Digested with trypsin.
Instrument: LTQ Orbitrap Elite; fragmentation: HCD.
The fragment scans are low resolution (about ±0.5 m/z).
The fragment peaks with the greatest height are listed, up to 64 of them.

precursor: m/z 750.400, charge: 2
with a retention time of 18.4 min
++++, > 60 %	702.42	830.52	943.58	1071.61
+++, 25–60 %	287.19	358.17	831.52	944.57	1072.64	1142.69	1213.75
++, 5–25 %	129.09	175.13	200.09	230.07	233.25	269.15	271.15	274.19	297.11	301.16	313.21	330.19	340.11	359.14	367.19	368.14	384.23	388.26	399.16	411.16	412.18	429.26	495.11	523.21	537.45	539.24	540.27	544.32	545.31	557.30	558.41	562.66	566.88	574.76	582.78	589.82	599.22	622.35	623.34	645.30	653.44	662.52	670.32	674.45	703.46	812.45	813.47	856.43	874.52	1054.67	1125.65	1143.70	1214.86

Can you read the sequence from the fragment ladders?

A neutral mass of 1498.785 Da follows from the precursor at m/z 750.400 with charge 2+.

y ions read from the C-terminal end; the starting point is water plus a proton (19.018):
y1 175.13: +156.11 = R
y2 274.19: +99.06 = V
y3 388.26: +114.07 = N
y ion 544.32: +156.06 = tentatively R, or G + V, order unknown
y ion 645.30: +100.98 = T
y ion 702.42: +57.12 = G
y ion 830.52: +128.10 = K/Q
y ion 943.58: +113.06 = L/I
y ion 1071.61: +128.03 = K/Q
y ion 1142.69: +71.08 = A
y ion 1213.75: +71.06 = A
From the final y ion to the full peptide (MH+): 286.04 = a gap, not read here

b ladder, read from the N-terminal end, beginning with a proton (1.007):
b ion 287.19: +286.18 = a gap, not read here
b ion 358.17: +70.98 = A
b ion 429.26: +71.09 = A
b ion 557.30: +128.04 = K/Q
b ion 670.32: +113.02 = L/I

The steps fix [286.18]AA(K/Q)L(K/Q)GT[156.06]NVR, where a mass stands for residues that they leave open. L stands for leucine or isoleucine, which have the same mass.

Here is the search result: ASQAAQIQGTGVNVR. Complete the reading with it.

- ASQ: calculated 286.128, observed 286.18
- GV: calculated 156.090, observed 156.06
Peptide mass: 1498.785 Da (calculated).

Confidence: 99%
Fragment matches: 830.52 [y8] | 943.58 [y9] | 702.42 [y7] | 1071.61 [y10] | 1142.69 [y11] | 358.17 [b4] | 944.57 [y9 isotope] | 1213.75 [y12] | 287.19 [b3] | 1072.64 [y10 isotope] | 831.52 [y8 isotope] | 1143.70 [y11 isotope] | 429.26 [b5] | 557.30 [b6] | 813.47 [y8-NH3] | 544.32 [y5] | 269.15 [b3-H2O] | 388.26 [y3] | 703.46 [y7 isotope] | 1214.86 [y12 isotope] | 645.30 [y6] | 662.52 [y13-H2O++] | 411.16 [b5-H2O] | 175.13 [y1] | 1054.67 [y10-NH3] | 540.27 [b6-NH3] | 670.32 [b7] | 340.11 [b4-H2O] | 539.24 [b6-H2O] | 330.19 [a4] | 359.14 [b4 isotope] | 1125.65 [y11-NH3] | 545.31 [y5 isotope] | 812.45 [y8-H2O] | 653.44 [b7-NH3] | 558.41 [b6 isotope] | 274.19 [y2]